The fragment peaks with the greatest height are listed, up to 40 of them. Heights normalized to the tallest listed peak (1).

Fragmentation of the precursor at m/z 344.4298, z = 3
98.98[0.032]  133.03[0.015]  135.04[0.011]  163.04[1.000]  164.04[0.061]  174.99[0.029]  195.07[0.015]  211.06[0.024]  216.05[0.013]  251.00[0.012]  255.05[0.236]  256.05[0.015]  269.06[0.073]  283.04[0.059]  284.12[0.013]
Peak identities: nothing assigned
Top hit: not identified
Neutral mass: 1030.268 Da

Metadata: Species sampled: Homo sapiens. The peptides were measured on Q Exactive. Fragment masses are of low resolution, good to about 0.5 m/z.